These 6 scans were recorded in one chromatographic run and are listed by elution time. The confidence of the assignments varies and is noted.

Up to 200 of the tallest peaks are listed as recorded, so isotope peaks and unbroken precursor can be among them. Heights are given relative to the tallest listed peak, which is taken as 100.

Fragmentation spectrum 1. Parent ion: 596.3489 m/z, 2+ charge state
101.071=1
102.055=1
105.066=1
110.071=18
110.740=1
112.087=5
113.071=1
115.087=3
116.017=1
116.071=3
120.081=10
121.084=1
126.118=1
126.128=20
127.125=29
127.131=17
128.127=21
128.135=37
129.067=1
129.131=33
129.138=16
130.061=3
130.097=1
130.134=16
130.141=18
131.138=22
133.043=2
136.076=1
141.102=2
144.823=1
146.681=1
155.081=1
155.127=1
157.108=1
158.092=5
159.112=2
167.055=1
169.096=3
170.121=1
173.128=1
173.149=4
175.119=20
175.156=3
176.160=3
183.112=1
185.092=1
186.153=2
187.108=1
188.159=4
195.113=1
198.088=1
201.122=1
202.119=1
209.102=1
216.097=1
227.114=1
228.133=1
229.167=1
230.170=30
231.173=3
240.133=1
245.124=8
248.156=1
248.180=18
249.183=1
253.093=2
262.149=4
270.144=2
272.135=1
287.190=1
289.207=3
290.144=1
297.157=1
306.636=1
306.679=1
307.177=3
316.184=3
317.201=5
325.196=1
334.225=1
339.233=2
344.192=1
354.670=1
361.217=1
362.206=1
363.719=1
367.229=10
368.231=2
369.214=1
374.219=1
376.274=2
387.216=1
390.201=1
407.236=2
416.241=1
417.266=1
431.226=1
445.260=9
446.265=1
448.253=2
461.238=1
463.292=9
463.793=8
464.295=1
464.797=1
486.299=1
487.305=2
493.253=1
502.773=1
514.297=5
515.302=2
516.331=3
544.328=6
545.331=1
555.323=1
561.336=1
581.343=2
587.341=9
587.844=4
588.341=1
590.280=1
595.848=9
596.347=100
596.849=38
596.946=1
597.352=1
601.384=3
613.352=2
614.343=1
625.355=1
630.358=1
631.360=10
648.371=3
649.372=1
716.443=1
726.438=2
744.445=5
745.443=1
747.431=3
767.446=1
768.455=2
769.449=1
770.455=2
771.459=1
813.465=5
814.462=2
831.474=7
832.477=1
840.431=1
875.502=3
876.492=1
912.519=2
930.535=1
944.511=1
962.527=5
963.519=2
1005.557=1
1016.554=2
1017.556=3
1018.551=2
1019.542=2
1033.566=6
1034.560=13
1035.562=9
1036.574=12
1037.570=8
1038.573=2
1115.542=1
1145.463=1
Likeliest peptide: [TMT6plex]-SQVSLSVRS
Confidence: 99%
Mods: a TMT 6/10/11-plex tag on the N-terminus
Source protein: Ig heavy chain variable region (A0A6B9SBI8)
Residues the ladder does not order: R8-S9
Fragment matches: parent++ (596.347), parent++ M+1 (596.849), reporter (128.135), reporter (129.131), cleaved tag (230.170), reporter (127.125), reporter (131.138), reporter (128.127), reporter (126.128), reporter (130.141), reporter (127.131), reporter (130.134), reporter (129.138), b_4 (631.360), parent-H2O++ (587.341), b_2 (445.260), y_2-NH3 (245.124), b_6 (831.474), b_3 (544.328), b_1 (317.201), b_6-H2O (813.465), R-NH3 immonium (112.087), b_5 (744.445), parent-H2O++ M+1 (587.844), y_2 (262.149), y_6 (648.371), cleaved tag M+1 (231.173), a_1 (289.207), y_7 (747.431), y_8 (875.502), a_3 (516.331), b_4-H2O (613.352), b_6-H2O M+1 (814.462), y_4 (448.253), b_7-H2O (912.519), b_5-H2O (726.438), b_7 (930.535), b_2 M+1 (446.265), b_3 M+1 (545.331), b_6 M+1 (832.477), parent-H2O++ M+2 (588.341), Q immonium (101.071), y_6 M+1 (649.372), y_5 (561.336), y_3-NH3 (344.192), parent++ M+2 (597.352), y_3 (361.217), a_2 (417.266), b_4-NH3 (614.343), y_6-H2O (630.358), reporter (126.118), y_4-NH3 (431.226), b_5 M+1 (745.443), y_7++ (374.219)

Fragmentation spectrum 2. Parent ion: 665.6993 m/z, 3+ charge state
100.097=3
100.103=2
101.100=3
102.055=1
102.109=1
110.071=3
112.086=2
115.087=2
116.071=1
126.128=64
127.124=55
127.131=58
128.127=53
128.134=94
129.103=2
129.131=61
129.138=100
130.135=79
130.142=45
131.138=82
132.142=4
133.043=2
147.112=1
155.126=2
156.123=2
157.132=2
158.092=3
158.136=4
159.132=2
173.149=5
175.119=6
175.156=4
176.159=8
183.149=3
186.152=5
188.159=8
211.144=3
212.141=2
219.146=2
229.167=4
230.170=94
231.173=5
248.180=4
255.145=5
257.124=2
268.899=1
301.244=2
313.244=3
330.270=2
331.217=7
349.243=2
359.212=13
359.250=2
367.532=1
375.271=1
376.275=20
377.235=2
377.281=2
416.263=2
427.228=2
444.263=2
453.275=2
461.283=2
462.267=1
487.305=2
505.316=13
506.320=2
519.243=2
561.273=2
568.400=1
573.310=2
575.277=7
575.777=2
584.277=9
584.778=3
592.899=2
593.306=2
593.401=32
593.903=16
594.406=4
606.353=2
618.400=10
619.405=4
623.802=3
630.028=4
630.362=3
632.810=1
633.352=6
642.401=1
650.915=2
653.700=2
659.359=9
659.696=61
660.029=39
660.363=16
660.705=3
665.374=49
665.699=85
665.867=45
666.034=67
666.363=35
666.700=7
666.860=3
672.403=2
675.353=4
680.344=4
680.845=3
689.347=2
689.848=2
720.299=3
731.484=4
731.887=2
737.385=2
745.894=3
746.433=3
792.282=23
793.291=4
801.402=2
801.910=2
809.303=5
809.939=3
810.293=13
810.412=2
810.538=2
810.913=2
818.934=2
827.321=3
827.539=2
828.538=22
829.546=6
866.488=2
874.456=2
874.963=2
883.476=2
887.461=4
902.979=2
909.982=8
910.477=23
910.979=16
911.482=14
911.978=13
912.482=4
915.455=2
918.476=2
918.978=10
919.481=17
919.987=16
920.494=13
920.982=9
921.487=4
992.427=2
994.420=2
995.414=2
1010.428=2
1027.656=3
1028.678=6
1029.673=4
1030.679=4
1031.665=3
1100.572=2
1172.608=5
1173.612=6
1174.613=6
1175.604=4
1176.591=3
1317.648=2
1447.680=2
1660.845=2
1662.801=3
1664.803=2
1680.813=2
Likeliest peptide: no reliable match

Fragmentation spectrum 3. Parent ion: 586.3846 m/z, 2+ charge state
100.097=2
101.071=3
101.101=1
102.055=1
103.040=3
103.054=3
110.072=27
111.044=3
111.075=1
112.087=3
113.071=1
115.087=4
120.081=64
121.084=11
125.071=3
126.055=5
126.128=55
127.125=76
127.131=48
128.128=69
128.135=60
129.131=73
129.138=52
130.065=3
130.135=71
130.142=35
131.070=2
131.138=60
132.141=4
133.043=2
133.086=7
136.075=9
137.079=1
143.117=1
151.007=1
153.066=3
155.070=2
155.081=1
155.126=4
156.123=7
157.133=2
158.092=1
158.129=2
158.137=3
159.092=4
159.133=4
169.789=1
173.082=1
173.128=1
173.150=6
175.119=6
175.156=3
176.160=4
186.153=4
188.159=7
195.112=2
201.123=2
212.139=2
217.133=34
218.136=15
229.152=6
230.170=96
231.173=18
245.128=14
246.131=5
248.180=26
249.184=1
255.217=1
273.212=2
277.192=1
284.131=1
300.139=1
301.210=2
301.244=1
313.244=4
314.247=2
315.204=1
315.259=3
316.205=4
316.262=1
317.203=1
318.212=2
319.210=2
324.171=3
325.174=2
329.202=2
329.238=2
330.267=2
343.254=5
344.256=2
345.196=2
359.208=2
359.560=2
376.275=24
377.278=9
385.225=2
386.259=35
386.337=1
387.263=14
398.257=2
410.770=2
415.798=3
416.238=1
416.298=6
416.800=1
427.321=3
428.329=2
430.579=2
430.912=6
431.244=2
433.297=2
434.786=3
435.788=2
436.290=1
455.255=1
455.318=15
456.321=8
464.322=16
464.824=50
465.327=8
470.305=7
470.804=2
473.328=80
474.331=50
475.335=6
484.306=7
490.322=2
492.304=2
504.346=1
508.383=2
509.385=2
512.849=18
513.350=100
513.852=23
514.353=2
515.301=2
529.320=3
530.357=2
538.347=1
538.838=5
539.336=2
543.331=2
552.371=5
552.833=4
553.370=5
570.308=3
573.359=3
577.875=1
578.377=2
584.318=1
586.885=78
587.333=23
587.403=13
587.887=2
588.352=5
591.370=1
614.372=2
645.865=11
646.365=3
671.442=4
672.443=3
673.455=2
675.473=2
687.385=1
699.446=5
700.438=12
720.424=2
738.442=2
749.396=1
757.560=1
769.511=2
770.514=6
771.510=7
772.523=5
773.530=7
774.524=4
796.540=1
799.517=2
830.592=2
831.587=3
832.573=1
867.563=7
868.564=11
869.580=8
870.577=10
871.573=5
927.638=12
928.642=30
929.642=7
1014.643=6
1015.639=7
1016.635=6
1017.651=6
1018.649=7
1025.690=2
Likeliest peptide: [TMT6plex]-IGIQGPK[TMT6plex] as its M+1 isotope
Confidence: 70%
Fragment matches: cleaved tag (230.170), y_2 (473.328), reporter (127.125), reporter (129.131), reporter (130.135), reporter (128.128), reporter (131.138), reporter (128.135), reporter (126.128), reporter (129.138), y_2 M+1 (474.331), reporter (127.131), reporter (130.142), y_1 (376.275), cleaved tag M+1 (231.173), y_2-H2O (455.318), y_1 M+1 (377.278), y_2-H2O M+1 (456.321), y_2 M+2 (475.335), b_1 (343.254), reporter M+1 (132.141), a_1 (315.259), Q immonium (101.071), b_1 M+1 (344.256), a_1 M+1 (316.262)

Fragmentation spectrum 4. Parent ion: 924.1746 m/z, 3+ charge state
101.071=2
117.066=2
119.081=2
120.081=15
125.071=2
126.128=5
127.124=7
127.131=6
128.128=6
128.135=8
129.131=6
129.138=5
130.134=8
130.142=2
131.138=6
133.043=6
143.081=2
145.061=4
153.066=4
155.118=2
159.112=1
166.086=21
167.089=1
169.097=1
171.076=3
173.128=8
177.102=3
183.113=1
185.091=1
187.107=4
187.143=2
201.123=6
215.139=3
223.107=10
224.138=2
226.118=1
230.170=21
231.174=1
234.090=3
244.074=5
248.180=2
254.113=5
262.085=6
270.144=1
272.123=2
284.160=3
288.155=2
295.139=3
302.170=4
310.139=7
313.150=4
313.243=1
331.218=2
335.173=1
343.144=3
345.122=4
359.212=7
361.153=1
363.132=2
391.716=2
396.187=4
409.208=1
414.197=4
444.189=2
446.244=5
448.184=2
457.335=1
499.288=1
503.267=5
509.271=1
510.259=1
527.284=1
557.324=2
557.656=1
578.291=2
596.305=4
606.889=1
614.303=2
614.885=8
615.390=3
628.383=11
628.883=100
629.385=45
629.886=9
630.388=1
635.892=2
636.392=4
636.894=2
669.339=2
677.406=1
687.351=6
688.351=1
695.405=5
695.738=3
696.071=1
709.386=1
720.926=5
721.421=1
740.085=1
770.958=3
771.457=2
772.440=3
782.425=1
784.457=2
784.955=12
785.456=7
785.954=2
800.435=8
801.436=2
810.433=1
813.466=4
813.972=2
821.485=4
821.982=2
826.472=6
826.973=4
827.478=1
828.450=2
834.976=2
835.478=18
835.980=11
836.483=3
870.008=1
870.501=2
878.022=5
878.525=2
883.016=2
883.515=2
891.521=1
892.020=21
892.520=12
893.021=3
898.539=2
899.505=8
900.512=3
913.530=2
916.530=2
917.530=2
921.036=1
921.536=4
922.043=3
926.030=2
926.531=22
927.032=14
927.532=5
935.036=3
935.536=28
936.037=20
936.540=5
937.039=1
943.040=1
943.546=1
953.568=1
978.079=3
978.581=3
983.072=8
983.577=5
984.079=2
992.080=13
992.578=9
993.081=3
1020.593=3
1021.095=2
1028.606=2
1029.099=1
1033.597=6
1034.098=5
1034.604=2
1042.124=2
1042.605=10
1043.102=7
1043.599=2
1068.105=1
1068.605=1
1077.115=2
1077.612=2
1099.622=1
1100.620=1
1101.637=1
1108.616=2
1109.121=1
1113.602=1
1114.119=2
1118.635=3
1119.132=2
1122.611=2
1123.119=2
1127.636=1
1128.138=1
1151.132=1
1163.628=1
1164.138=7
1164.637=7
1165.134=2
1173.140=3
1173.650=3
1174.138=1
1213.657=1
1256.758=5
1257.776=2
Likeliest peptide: [TMT6plex]-MAPAGLSLGAAILC[Carbamidomethyl]LLAWAGLAAGDR as its M+2 isotope
Confidence: 60%
Other contenders: [TMT6plex]-LEGSLQK[TMT6plex]LC[Carbamidomethyl]GPEAPSETRLAR - 15%
Different peptides fit this precursor.
Fragment matches (first sequence): cleaved tag (230.170), y_15++ (800.435), reporter (130.134), reporter (128.135), reporter (127.124), reporter (128.128), reporter (127.131), reporter (129.131), reporter (131.138), C(cam) immonium (133.043), y_13++ (687.351), reporter (126.128), reporter (129.138), reporter (130.142), y_12 (1213.657), cleaved tag M+1 (231.174)

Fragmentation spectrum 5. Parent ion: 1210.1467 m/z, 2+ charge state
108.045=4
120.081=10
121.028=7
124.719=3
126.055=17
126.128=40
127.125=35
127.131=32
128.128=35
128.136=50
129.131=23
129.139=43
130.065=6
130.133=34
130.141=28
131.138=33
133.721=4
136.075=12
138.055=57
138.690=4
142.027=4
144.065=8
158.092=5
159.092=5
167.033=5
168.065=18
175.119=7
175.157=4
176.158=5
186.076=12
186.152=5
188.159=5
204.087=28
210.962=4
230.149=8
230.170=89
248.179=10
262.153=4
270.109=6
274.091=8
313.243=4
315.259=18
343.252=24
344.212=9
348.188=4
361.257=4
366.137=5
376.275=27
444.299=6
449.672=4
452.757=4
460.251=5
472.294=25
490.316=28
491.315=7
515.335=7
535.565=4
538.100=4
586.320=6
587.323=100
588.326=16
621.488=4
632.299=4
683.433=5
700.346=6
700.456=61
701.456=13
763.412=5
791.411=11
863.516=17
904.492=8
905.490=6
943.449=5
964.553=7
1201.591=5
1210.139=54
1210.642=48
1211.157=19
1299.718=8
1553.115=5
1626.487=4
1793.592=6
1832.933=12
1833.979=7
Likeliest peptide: [TMT6plex]-IEN[Deamidated]GFLSESTFTYPLNK[TMT6plex]
Confidence: 99%
Mods: a TMT 6/10/11-plex tag on the N-terminus, deamidation on N3 and a TMT 6/10/11-plex tag on K17
Source protein: Complement factor H (CFH, Q28085)
Residues the ladder does not order: G4-F5, S7-E8, S9-F11, P14-L15
Fragment matches: b_3 (587.323), cleaved tag (230.170), y_4 (700.456), parent++ (1210.139), reporter (128.136), parent++ M+1 (1210.642), reporter (129.139), reporter (126.128), reporter (128.128), reporter (127.125), reporter (130.133), reporter (131.138), reporter (127.131), reporter (130.141), y_2 (490.316), y_1 (376.275), b_2 (472.294), b_1 (343.252), reporter (129.131), a_1 (315.259), y_5 (863.516), b_3 M+1 (588.326), y_4 M+1 (701.456), Y immonium (136.075), y_14 (1832.933), b_5 (791.411), F immonium (120.081), y_9 (1299.718), b_6 (904.492), y_2 M+1 (491.315), y_6 (964.553), a_2 (444.299), b_6 M+1 (905.490), a_5 (763.412), y_4-NH3 (683.433), int FLS (348.188)

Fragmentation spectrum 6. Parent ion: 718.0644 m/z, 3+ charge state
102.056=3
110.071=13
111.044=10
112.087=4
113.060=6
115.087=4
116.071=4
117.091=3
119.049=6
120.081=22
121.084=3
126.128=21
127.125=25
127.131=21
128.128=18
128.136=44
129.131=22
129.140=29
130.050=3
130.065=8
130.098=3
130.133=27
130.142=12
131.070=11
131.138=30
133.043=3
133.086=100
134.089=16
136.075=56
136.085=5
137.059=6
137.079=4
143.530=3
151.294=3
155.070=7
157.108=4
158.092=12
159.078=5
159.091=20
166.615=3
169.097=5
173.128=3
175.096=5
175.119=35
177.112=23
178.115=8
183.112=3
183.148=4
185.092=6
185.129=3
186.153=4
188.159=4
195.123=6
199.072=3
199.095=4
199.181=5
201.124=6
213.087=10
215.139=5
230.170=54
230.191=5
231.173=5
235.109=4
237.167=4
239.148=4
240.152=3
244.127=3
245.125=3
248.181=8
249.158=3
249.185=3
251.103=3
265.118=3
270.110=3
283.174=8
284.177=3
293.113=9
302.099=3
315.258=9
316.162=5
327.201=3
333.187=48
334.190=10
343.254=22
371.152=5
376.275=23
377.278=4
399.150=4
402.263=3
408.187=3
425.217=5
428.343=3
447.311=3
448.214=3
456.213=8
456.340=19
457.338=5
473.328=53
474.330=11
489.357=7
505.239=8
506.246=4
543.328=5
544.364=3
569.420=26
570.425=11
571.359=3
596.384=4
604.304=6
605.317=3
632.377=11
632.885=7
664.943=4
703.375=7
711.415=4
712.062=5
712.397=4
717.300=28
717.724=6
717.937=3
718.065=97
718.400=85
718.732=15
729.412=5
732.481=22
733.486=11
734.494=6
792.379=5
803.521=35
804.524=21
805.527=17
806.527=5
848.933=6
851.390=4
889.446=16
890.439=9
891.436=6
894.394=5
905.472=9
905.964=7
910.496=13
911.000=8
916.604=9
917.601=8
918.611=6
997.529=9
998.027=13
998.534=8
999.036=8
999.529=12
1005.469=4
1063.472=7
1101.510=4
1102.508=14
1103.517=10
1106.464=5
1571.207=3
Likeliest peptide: [TMT6plex]-LLIYAILPDGEVVGDSAR, carrying a sodium ion in place of a proton (+21.982 Da) at an undetermined site
Confidence: 90%
Source protein: Alpha-2-macroglobulin (A2M, Q7SIH1)
Fragment matches: parent+++ (718.065), parent+++ M+1 (718.400), Y immonium (136.075), cleaved tag (230.170), y_3 (333.187), reporter (128.136), y_1 (175.119), b_5 (803.521), reporter (131.138), reporter (129.140), reporter (130.133), b_3 (569.420), reporter (127.125), b_4 (732.481), reporter (129.131), b_1 (343.254), b_5 M+1 (804.524), reporter (127.131), reporter (126.128), b_2 (456.340), reporter (128.128), b_5 M+2 (805.527), y_9 (889.446), parent+++ M+2 (718.732), reporter (130.142), y_1-NH3 (158.092), b_4 M+1 (733.486), b_3 M+1 (570.425), y_3 M+1 (334.190), b_6 (916.604), a_1 (315.258), y_17++ (905.472), b_6 M+1 (917.601), y_5 (505.239), y_7 (703.375), y_6 (604.304), b_6 M+2 (918.611), y_16++ (848.933), b_4 M+2 (734.494), b_5 M+3 (806.527), y_15++ (792.379), y_3-NH3 (316.162), y_11-NH3 (1106.464), parent-H2O+++ (712.062), cleaved tag M+1 (231.173), parent-H2O+++ M+1 (712.397), Y immonium M+1 (137.079), R-NH3 immonium (112.087), y_5 M+1 (506.246), y_1-H2O (157.108), a_2 (428.343), y_4 (448.214), E immonium (102.056)

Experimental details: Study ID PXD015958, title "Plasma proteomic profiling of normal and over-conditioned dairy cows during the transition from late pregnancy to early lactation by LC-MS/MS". Sample species: Bos taurus. The study asks how the plasma proteome of dairy cows changes during the transition from late pregnancy to early lactation, and whether it differs between over-conditioned (high body condition score) and normal cows. Plasma from 5 cows per group at days -49, +7 and +21 relative to calving was measured by TMT 10plex quantitative proteomics, with a pooled internal standard in each plex. Recorded for this sample: strain: Holstein; material: blood plasma. For digestion, trypsin was used. Acquisition was done on Q Exactive Plus.